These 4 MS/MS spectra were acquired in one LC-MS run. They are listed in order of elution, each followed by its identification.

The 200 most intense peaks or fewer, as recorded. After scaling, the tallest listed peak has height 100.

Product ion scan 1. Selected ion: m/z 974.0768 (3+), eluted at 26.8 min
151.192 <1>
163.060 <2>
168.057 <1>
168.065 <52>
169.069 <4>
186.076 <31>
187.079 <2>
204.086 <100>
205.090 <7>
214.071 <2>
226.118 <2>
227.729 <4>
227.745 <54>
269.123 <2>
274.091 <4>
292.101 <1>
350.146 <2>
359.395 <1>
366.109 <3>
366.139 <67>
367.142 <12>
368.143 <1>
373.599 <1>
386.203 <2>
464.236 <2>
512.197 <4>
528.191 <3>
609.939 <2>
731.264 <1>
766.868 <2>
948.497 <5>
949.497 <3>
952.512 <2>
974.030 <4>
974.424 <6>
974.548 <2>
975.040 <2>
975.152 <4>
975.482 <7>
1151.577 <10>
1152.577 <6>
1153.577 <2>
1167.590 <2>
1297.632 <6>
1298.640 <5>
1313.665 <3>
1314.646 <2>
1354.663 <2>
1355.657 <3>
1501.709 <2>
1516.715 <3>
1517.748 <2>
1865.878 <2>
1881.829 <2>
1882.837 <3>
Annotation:
m/z 168.07: oxonium HexNAc-2H2O
m/z 169.07: oxonium HexNAc-2H2O iso1
m/z 186.08: oxonium HexNAc-H2O
m/z 187.08: oxonium HexNAc-H2O iso1
m/z 204.09: oxonium HexNAc
m/z 205.09: oxonium HexNAc iso1
m/z 269.12: b3-H2O
m/z 366.14: oxonium HexHexNAc
m/z 367.14: oxonium HexHexNAc iso1
m/z 368.14: oxonium HexHexNAc iso2
m/z 386.20: b4
m/z 464.24: y3
m/z 512.20: oxonium HexHexNAcFuc
m/z 528.19: oxonium Hex2HexNAc
m/z 948.50: Y0
m/z 949.50: Y0 iso1
m/z 1151.58: Y1
m/z 1152.58: Y1 iso1
m/z 1153.58: Y1 iso2
m/z 1297.63: Y1+Fuc
m/z 1298.64: Y1+Fuc iso1
m/z 1354.66: Y2
m/z 1355.66: Y2 iso1
m/z 1516.72: Y3
Top candidate: NATVVWMK carrying about 1972 Da of N-glycan of unsettled composition
Confidence: 90%
Other candidates: none found

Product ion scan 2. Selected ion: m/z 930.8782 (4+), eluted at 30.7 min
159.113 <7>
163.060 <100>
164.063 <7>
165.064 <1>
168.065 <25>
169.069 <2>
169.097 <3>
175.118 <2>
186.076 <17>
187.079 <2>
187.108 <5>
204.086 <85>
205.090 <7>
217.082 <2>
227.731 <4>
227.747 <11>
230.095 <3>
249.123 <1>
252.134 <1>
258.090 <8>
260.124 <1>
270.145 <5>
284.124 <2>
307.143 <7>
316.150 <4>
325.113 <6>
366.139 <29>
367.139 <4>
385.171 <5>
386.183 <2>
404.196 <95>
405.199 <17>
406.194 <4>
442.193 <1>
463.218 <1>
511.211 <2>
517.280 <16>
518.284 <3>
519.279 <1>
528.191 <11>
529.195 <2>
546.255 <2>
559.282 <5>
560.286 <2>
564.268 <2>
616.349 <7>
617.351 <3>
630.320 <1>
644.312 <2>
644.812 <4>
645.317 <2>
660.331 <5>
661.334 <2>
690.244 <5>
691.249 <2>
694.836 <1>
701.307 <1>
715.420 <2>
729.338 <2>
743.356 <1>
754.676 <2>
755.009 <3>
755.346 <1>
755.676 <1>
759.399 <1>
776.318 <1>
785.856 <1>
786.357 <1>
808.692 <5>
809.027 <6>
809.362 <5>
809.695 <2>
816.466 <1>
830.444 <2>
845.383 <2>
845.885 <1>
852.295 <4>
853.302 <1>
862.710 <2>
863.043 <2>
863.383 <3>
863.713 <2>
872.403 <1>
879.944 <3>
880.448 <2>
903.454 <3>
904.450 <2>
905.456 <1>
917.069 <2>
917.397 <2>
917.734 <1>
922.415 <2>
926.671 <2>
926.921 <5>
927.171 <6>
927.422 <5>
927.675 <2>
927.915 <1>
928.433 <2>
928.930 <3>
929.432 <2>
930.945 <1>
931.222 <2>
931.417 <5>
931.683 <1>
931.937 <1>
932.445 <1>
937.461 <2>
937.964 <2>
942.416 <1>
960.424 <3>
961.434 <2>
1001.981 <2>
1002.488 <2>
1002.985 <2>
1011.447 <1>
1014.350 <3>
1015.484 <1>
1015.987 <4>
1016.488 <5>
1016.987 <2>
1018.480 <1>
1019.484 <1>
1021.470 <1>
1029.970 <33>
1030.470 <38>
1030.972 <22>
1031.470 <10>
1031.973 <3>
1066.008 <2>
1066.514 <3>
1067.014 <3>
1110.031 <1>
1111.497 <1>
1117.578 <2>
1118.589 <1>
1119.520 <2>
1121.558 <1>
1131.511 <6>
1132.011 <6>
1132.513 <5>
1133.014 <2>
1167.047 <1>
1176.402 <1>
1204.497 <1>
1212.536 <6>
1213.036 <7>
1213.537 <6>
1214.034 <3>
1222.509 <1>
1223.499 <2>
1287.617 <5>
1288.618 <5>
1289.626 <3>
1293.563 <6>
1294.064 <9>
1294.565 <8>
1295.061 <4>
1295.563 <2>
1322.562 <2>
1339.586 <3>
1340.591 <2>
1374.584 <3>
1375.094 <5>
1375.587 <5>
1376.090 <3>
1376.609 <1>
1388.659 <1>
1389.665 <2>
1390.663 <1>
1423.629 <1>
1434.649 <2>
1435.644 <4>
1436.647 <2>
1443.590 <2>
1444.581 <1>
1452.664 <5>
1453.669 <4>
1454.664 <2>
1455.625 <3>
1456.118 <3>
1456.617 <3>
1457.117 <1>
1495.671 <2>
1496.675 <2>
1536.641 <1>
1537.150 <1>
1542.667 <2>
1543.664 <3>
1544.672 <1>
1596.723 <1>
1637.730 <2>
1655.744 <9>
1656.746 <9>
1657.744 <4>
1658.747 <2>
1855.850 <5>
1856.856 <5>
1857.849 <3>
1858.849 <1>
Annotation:
m/z 159.11: a2
m/z 168.07: oxonium HexNAc-2H2O
m/z 169.07: oxonium HexNAc-2H2O iso1
m/z 169.10: b2-H2O
m/z 186.08: oxonium HexNAc-H2O
m/z 187.08: oxonium HexNAc-H2O iso1
m/z 187.11: b2
m/z 204.09: oxonium HexNAc
m/z 205.09: oxonium HexNAc iso1
m/z 217.08: DT internal
m/z 230.10: PC(+57.02)-CO internal
m/z 249.12: FT internal
m/z 258.09: PC(+57.02) internal
m/z 307.14: y2
m/z 316.15: b3
m/z 366.14: oxonium HexHexNAc
m/z 367.14: oxonium HexHexNAc iso1
m/z 386.18: y3-H2O
m/z 404.20: y3
m/z 405.20: y3 iso1
m/z 517.28: y4
m/z 518.28: y4 iso1
m/z 528.19: oxonium Hex2HexNAc
m/z 529.20: oxonium Hex2HexNAc iso1
m/z 546.26: b5-H2O
m/z 564.27: b5
m/z 616.35: y5
m/z 617.35: y5 iso1
m/z 715.42: y6
m/z 754.68: Y2+++
m/z 755.01: Y2+++ iso1
m/z 755.35: Y2+++ iso2
m/z 755.68: Y2+++ iso3
m/z 808.69: Y3+++
m/z 809.03: Y3+++ iso1
m/z 809.36: Y3+++ iso2
m/z 809.70: Y3+++ iso3
m/z 816.47: y7
m/z 862.71: Y4+++
m/z 863.04: Y4+++ iso1
m/z 863.38: Y4+++ iso2
m/z 863.71: Y4+++ iso3
m/z 1029.97: Y1++
m/z 1030.47: Y1++ iso1
m/z 1030.97: Y1++ iso2
m/z 1031.47: Y1++ iso3
m/z 1131.51: Y2++
m/z 1132.01: Y2++ iso1
m/z 1132.51: Y2++ iso2
m/z 1133.01: Y2++ iso3
m/z 1212.54: Y3++
m/z 1213.04: Y3++ iso1
m/z 1213.54: Y3++ iso2
m/z 1214.03: Y3++ iso3
m/z 1222.51: b11-H2O
m/z 1223.50: b11-NH3
m/z 1293.56: Y4++
m/z 1294.06: Y4++ iso1
m/z 1294.57: Y4++ iso2
m/z 1295.06: Y4++ iso3
m/z 1322.56: b12-NH3
m/z 1339.59: b12
m/z 1340.59: b12 iso1
m/z 1374.58: Y5++
m/z 1375.09: Y5++ iso1
m/z 1375.59: Y5++ iso2
m/z 1376.09: Y5++ iso3
m/z 1376.61: y12-NH3
m/z 1434.65: b13-H2O
m/z 1435.64: b13-NH3
m/z 1436.65: b13-NH3 iso1
m/z 1452.66: b13
m/z 1453.67: b13 iso1
m/z 1454.66: b13 iso2
m/z 1855.85: Y0
m/z 1856.86: Y0 iso1
m/z 1857.85: Y0 iso2
m/z 1858.85: Y0 iso3
Top candidate: SVEFTSC(+57.02)N(+1864.63)DTVVIPC(+57.02)K
Confidence: 90%
Other candidates: none found
Modifications: carbamidomethylation on C7, an N-glycan of composition HexNAc2Hex9 on N8 and carbamidomethylation on C15
Chemical formula: C148H242N22O83S2
Mass error: +0.1 ppm
Explained intensity: 62%
Order not shown by the fragments: S1-V2, F4-T5, S6-D9, C15-K16

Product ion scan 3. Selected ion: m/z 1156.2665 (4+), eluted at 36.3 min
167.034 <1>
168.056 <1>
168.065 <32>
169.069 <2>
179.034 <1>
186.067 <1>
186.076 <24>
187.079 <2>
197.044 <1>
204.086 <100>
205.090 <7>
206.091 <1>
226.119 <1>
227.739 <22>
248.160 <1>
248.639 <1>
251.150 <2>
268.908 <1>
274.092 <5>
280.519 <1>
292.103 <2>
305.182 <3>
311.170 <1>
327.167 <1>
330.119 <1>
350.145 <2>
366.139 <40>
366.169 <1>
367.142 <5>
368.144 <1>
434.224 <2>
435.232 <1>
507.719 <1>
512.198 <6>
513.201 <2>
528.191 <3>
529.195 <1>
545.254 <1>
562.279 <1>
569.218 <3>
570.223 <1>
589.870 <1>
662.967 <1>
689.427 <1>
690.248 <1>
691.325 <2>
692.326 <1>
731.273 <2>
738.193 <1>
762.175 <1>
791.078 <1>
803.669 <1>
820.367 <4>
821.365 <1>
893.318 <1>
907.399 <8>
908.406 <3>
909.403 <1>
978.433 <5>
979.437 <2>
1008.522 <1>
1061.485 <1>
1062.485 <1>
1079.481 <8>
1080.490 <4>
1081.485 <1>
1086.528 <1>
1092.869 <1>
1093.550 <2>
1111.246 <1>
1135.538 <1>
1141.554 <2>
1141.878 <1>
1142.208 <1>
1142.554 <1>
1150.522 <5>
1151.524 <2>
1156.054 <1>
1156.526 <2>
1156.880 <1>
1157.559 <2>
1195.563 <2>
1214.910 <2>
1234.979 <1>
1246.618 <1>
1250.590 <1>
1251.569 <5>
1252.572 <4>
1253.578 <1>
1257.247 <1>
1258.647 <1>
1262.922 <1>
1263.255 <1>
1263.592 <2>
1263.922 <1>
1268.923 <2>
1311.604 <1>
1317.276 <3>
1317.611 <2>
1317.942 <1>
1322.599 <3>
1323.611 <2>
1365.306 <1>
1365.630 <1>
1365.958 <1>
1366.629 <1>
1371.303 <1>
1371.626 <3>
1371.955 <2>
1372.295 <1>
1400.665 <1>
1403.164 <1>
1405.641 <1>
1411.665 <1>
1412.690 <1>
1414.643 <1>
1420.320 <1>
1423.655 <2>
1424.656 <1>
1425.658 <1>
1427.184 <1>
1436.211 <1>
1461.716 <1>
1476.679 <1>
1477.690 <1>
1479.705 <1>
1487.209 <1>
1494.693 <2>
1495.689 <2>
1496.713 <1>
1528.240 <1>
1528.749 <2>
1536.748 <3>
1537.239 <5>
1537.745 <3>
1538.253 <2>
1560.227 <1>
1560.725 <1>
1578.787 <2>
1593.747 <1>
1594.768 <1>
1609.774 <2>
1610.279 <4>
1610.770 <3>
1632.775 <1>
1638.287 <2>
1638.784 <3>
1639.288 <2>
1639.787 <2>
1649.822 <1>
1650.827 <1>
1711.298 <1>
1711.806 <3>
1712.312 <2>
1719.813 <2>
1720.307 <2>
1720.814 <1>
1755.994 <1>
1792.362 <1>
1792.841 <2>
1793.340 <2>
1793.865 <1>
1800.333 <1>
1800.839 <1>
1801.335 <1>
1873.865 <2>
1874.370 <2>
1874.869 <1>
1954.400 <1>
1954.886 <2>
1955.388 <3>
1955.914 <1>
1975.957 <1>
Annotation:
m/z 168.07: oxonium HexNAc-2H2O
m/z 169.07: oxonium HexNAc-2H2O iso1
m/z 186.08: oxonium HexNAc-H2O
m/z 187.08: oxonium HexNAc-H2O iso1
m/z 204.09: oxonium HexNAc
m/z 205.09: oxonium HexNAc iso1
m/z 206.09: oxonium HexNAc iso2
m/z 251.15: b2
m/z 305.18: y3
m/z 311.17: PNV internal
m/z 366.14: oxonium HexHexNAc
m/z 367.14: oxonium HexHexNAc iso1
m/z 368.14: oxonium HexHexNAc iso2
m/z 434.22: y4
m/z 435.23: y4 iso1
m/z 512.20: oxonium HexHexNAcFuc
m/z 513.20: oxonium HexHexNAcFuc iso1
m/z 528.19: oxonium Hex2HexNAc
m/z 529.20: oxonium Hex2HexNAc iso1
m/z 691.33: y6
m/z 692.33: y6 iso1
m/z 820.37: y7
m/z 821.37: y7 iso1
m/z 907.40: y8
m/z 908.41: y8 iso1
m/z 909.40: y8 iso2
m/z 978.43: y9
m/z 979.44: y9 iso1
m/z 1079.48: y10
m/z 1080.49: y10 iso1
m/z 1081.49: y10 iso2
m/z 1150.52: y11
m/z 1151.52: y11 iso1
m/z 1251.57: y12
m/z 1252.57: y12 iso1
m/z 1253.58: y12 iso2
m/z 1322.60: y13
m/z 1323.61: y13 iso1
m/z 1405.64: y14-H2O
m/z 1423.66: y14
m/z 1424.66: y14 iso1
m/z 1425.66: y14 iso2
m/z 1476.68: y15-H2O
m/z 1477.69: y15-H2O iso1
m/z 1494.69: y15
m/z 1495.69: y15 iso1
m/z 1536.75: Y1++
m/z 1537.24: Y1++ iso1
m/z 1537.75: Y1++ iso2
m/z 1538.25: Y1++ iso3
m/z 1593.75: y16
m/z 1609.77: Y1+Fuc++
m/z 1610.28: Y1+Fuc++ iso1
m/z 1610.77: Y1+Fuc++ iso2
m/z 1638.29: Y2++
m/z 1638.78: Y2++ iso1
m/z 1639.29: Y2++ iso2
m/z 1639.79: Y2++ iso3
m/z 1793.87: y18
Top candidate: LHPNVTLDGESLVATATATASEEQEGTK with an N-glycan of about 1753 Da, composition not settled
Confidence: 90%
Other candidates: none found

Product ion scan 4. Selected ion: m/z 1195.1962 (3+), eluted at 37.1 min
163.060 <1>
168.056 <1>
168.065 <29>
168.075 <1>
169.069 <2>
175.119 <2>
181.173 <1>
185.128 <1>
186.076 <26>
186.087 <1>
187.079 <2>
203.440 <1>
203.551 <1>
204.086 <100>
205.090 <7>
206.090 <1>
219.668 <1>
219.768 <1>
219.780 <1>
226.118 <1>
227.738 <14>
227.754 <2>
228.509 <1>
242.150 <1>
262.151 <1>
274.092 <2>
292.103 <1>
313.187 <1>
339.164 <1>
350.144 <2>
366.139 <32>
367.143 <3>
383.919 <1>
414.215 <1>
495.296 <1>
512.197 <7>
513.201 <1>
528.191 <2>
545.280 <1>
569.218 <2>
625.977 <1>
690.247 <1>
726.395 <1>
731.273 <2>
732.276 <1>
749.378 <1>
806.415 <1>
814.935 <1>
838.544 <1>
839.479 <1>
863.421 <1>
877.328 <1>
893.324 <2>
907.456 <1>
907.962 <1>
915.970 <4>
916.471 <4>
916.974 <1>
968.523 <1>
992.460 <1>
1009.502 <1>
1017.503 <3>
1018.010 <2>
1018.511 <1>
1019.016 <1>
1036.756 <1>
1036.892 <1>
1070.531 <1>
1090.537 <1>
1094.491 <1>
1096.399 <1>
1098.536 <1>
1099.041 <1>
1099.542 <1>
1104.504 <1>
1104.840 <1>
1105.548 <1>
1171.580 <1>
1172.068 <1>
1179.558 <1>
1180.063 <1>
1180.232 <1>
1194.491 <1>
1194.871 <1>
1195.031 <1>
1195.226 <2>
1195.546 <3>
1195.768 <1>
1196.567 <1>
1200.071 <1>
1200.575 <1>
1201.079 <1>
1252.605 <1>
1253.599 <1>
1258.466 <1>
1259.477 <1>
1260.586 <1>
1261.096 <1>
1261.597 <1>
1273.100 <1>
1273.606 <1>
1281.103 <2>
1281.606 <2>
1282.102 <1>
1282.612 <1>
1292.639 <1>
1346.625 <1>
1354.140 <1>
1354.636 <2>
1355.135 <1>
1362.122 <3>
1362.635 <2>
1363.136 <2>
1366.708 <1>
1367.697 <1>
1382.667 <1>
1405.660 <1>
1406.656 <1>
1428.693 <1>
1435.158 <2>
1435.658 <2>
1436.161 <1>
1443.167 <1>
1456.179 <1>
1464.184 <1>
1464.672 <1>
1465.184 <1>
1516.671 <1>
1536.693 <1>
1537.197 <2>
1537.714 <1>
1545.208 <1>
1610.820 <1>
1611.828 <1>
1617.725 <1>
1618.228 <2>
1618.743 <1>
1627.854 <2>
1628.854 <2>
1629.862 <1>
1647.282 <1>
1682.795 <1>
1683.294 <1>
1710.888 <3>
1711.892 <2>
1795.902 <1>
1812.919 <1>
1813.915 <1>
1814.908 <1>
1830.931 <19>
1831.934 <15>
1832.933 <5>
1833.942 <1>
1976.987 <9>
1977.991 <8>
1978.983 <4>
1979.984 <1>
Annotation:
m/z 168.07: oxonium HexNAc-2H2O
m/z 169.07: oxonium HexNAc-2H2O iso1
m/z 175.12: y1
m/z 186.08: oxonium HexNAc-H2O
m/z 187.08: oxonium HexNAc-H2O iso1
m/z 204.09: oxonium HexNAc
m/z 205.09: oxonium HexNAc iso1
m/z 242.15: LQ internal
m/z 262.15: y2
m/z 313.19: b3
m/z 366.14: oxonium HexHexNAc
m/z 367.14: oxonium HexHexNAc iso1
m/z 414.22: LNW internal
m/z 512.20: oxonium HexHexNAcFuc
m/z 513.20: oxonium HexHexNAcFuc iso1
m/z 528.19: oxonium Hex2HexNAc
m/z 915.97: Y1++
m/z 916.47: Y1++ iso1
m/z 916.97: Y1++ iso2
m/z 1017.50: Y2++
m/z 1018.01: Y2++ iso1
m/z 1018.51: Y2++ iso2
m/z 1019.02: Y2++ iso3
m/z 1098.54: Y3++
m/z 1099.04: Y3++ iso1
m/z 1099.54: Y3++ iso2
m/z 1179.56: Y4++
m/z 1180.06: Y4++ iso1
m/z 1627.85: Y0
m/z 1628.85: Y0 iso1
m/z 1629.86: Y0 iso2
m/z 1830.93: Y1
m/z 1831.93: Y1 iso1
m/z 1832.93: Y1 iso2
m/z 1833.94: Y1 iso3
m/z 1976.99: Y1+Fuc
m/z 1977.99: Y1+Fuc iso1
m/z 1978.98: Y1+Fuc iso2
m/z 1979.98: Y1+Fuc iso3
Top candidate: ALQLNWLENGNLSR plus an N-glycan near 1956 Da; its composition is open
Confidence: 90%
Other candidates: none found

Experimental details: The sample was digested using trypsin. Fragmentation technique: HCD.